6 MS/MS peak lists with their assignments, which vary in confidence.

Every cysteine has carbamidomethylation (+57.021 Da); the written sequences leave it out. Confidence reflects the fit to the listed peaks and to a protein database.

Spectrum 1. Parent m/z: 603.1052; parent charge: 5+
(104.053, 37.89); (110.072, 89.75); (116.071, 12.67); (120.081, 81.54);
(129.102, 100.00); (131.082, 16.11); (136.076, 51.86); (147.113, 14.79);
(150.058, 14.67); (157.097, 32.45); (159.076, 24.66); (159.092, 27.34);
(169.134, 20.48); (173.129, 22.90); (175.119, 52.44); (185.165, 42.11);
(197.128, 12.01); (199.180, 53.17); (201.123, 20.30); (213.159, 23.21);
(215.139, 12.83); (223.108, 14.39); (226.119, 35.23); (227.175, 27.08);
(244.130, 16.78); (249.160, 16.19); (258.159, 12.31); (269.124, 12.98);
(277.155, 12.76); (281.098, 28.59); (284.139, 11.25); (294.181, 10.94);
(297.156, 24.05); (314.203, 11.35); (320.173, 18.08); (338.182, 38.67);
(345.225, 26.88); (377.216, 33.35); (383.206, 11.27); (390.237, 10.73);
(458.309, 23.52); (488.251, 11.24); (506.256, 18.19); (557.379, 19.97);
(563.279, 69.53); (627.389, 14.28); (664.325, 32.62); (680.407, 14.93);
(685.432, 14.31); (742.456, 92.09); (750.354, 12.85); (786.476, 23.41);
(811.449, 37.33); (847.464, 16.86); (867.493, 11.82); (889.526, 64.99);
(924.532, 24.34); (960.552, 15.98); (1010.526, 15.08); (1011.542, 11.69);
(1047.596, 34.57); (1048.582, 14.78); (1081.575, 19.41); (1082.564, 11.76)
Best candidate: SLHPVCDKIEAFPPGHVFDSLTGETTR via the M+1 peak, 0.90
PTMs: only the fixed ones; Monoisotopic mass: 3009.4655 Da; Bonds covered: 7 of 26; Taxon: Neurospora crassa; Precursor neutral mass: 3010.490 Da (M+1 peak); Order not shown by the fragments: S1-L2, P4-L21
Annotation:
175.119 y1
377.216 y3
506.256 y4
563.279 y5
664.325 y6
201.123 b2
338.182 b3
258.159 y2-18
488.251 y4-18
750.354 y14-17(2+)
320.173 b3-18
173.129 a2
110.072 imm H
120.081 imm F

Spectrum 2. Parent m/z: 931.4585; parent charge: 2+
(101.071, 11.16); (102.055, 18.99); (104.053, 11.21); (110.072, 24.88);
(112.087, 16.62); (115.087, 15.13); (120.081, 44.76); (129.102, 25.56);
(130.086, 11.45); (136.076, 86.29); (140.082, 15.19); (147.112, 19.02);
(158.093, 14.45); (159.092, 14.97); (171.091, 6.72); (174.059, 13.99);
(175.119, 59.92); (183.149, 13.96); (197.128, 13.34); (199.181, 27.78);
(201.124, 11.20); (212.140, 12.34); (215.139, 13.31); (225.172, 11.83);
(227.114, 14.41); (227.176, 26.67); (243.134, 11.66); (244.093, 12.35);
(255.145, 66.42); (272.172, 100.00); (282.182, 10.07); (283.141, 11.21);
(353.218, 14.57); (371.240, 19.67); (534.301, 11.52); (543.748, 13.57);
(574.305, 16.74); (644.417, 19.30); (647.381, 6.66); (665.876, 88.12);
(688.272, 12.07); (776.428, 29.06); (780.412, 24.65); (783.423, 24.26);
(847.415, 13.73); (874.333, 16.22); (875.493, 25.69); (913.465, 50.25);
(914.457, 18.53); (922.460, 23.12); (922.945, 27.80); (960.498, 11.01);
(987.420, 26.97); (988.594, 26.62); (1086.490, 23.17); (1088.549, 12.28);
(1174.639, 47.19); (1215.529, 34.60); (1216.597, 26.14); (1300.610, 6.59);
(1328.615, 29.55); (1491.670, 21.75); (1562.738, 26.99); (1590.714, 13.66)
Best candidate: LLASSGEDGAICIWNVR via the M+1 peak, 0.70
Precursor neutral mass: 1860.902 Da (M+1 peak)
Annotation:
175.119 y1
574.305 y4
847.415 y6
960.498 y7
1088.549 y9
227.176 b2
158.093 y1-17
199.181 a2
922.460 precursor-17(2+)
102.055 imm E
112.087 imm R-17
159.092 imm W

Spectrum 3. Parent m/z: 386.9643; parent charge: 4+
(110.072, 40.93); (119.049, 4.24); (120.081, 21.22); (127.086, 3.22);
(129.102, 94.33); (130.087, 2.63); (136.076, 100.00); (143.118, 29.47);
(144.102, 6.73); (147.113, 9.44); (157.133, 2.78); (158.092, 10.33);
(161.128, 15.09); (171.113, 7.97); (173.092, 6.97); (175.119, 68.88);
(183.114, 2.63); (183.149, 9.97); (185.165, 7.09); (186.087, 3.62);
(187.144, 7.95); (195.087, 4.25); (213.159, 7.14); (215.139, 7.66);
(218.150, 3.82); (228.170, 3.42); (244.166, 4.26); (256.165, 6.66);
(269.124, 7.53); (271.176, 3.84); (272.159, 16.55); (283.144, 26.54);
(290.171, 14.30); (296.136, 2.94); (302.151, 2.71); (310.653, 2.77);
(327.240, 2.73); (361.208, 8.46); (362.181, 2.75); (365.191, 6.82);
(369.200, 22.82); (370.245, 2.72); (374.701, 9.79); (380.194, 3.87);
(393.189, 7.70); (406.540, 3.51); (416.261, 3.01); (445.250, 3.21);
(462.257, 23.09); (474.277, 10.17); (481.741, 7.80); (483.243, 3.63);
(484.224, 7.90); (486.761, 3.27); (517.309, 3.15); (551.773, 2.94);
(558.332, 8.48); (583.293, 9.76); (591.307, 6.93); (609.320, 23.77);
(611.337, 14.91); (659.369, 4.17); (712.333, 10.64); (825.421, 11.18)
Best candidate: VKVPTGHLEVDGHR via the M+1 peak, 0.99
PTMs: none; Monoisotopic mass: 1542.8267 Da; Bonds covered: 9 of 13; Taxon: Neurospora crassa; Precursor neutral mass: 1543.828 Da (M+1 peak); Order not shown by the fragments: V1-K2, P4-G6, G12-H13
Annotation:
175.119 y1
369.200 y3
484.224 y4
583.293 y5
712.333 y6
825.421 y7
481.741 y8(2+)
406.540 y11(3+)
228.170 b2
327.240 b3
158.092 y1-17
283.144 y5-18(2+)
551.773 y10-18(2+)
296.136 internal TGH
362.181 internal HLE-18
380.194 internal HLE
393.189 internal PTGH
110.072 imm H

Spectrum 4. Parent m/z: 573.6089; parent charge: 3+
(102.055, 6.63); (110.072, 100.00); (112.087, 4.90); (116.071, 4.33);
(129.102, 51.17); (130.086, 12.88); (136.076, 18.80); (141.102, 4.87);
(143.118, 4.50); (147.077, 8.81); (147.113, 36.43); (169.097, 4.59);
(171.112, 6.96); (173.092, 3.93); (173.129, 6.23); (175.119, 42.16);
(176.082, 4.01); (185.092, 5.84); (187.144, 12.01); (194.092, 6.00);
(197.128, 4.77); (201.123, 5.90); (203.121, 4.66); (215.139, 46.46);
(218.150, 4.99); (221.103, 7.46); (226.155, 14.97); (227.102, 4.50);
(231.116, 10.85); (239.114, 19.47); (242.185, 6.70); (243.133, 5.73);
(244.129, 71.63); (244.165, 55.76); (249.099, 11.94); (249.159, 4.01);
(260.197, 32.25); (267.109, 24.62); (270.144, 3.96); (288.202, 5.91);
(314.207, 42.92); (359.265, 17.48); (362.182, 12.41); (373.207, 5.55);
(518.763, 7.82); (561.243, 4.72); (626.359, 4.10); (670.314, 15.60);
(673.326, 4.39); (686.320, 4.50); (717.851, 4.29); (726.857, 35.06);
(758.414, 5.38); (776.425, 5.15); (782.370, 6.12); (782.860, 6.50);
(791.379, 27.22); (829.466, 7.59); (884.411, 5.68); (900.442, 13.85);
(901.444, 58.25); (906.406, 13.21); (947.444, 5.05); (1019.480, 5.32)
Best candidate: HELSSELGYNRE(me)DR, 0.15; or HELSSELGYNR(me)EDR, 0.15; or HELSSELGYNRED(me)R, 0.10
Same sequence; the site is what is uncertain.
Precursor neutral mass: 1717.805 Da
Annotation, assuming the first:
175.119 y1
518.763 y8(2+)
670.314 y11(2+)
726.857 y12(2+)
791.379 y13(2+)
267.109 b2
686.320 y5-17
906.406 y7-17
717.851 y12-18(2+)
782.370 y13-18(2+)
782.860 y13-17(2+)
249.099 b2-18
362.182 b3-18
239.114 a2
102.055 imm E
110.072 imm H
112.087 imm R-17
136.076 imm Y

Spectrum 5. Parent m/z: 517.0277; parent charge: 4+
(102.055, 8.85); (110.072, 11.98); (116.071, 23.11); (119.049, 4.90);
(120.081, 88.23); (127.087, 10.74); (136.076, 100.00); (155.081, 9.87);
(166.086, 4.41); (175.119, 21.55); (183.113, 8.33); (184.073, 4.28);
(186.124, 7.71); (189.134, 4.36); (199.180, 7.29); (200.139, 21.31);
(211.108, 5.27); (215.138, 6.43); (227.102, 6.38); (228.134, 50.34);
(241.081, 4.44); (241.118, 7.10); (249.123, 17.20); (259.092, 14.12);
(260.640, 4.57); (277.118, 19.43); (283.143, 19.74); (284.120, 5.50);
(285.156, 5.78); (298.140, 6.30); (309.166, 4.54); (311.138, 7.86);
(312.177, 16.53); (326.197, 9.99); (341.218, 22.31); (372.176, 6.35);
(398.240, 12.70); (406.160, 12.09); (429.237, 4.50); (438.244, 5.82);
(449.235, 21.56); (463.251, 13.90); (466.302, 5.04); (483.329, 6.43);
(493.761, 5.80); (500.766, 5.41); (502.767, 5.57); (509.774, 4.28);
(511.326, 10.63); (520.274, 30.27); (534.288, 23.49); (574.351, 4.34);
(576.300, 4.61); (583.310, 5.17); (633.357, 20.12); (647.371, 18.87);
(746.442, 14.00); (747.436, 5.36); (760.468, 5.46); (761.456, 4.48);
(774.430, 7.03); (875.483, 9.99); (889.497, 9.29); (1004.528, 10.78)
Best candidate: INILGPE(me)YFEELLAHHR, 0.75; or INILGPEYFE(me)ELLAHHR, 0.05
Same sequence; the site is what is uncertain.
Taxon: Neurospora crassa; Precursor neutral mass: 2064.082 Da
Annotation, assuming the first:
175.119 y1
312.177 y2
449.235 y3
520.274 y4
260.640 y4(2+)
633.357 y5
746.442 y6
875.483 y7
438.244 y7(2+)
1004.528 y8
502.767 y8(2+)
576.300 y9(2+)
228.134 b2
341.218 b3
511.326 b5
429.237 y7-18(2+)
493.761 y8-18(2+)
211.108 b2-17
200.139 a2
483.329 a5
127.087 internal GP-28
155.081 internal GP
241.081 internal EE-18
241.118 internal PE(me)
249.123 internal FE-28
259.092 internal EE
277.118 internal FE
283.143 internal YF-28
298.140 internal GPE(me)
311.138 internal YF
372.176 internal EEL
398.240 internal NILG
406.160 internal FEE
102.055 imm E
110.072 imm H
120.081 imm F
136.076 imm Y

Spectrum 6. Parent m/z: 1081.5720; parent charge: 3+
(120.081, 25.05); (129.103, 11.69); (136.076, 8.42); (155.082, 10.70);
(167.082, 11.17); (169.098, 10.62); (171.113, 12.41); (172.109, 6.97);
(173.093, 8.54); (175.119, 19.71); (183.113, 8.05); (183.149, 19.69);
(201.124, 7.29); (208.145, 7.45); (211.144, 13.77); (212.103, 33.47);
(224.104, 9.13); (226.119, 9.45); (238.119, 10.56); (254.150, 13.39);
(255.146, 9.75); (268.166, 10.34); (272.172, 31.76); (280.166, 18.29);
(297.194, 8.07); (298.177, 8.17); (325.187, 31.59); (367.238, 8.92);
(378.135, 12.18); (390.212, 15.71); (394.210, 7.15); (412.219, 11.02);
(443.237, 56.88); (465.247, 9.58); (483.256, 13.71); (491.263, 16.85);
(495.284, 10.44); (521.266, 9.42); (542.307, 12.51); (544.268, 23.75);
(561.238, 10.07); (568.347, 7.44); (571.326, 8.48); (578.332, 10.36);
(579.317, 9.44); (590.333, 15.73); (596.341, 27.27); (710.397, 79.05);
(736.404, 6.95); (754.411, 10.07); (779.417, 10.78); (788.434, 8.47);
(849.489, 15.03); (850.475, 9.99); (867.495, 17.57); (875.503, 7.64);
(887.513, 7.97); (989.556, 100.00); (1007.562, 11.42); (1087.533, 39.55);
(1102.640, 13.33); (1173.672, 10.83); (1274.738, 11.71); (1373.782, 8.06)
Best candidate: LTNPGAVPVYTVSGPS(ph)TARPLPEWLARRR via the M+1 peak, 0.20; or LTNPGAVPVYTVS(ph)GPSTARPLPEWLARRR via the M+1 peak, 0.15; or LTNPGAVPVYTVSGPST(ph)ARPLPEWLARRR via the M+1 peak, 0.10; or LTNPGAVPVYT(ph)VSGPSTARPLPEWLARRR via the M+1 peak, 0.05
Same sequence; the site is what is uncertain.
Precursor neutral mass: 3241.694 Da (M+1 peak)
Annotation, assuming the first:
175.119 y1
542.307 y8(2+)
483.256 b5
849.489 b9
590.333 y9-17(2+)
465.247 b5-18
136.076 imm Y

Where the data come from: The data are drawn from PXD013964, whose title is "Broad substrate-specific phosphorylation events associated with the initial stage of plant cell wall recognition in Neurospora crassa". Taxon: Neurospora crassa. Digestion: trypsin. Instrument: Q Exactive.